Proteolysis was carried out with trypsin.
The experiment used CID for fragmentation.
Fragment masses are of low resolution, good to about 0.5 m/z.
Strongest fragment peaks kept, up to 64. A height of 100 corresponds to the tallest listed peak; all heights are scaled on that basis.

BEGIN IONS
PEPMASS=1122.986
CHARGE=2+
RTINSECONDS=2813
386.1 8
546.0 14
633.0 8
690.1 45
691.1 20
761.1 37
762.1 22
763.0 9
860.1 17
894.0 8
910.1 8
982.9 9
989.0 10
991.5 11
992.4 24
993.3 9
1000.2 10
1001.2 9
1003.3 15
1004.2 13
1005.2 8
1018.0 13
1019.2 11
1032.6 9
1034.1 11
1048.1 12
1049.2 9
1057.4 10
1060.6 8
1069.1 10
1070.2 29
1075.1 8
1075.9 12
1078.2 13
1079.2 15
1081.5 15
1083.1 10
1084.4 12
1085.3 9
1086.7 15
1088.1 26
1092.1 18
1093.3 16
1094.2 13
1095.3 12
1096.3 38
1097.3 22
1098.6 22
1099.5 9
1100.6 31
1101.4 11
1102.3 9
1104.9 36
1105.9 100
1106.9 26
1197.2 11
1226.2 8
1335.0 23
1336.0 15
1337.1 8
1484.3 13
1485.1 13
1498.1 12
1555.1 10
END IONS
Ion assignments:
386.1: y3
546.0: y4
633.0: y5
690.1: y6
761.1: y7
860.1: y8
1048.1: y10
910.1: b7
1197.2: b10
691.1: y6 iso1
762.1: y7 iso1
1049.2: y10 iso1
Top candidate: YVLENQYGDDGMVAGSC(+57.02)PNR (strong, 90%)
Explained intensity: 20% | Bonds covered: 8 of 19 | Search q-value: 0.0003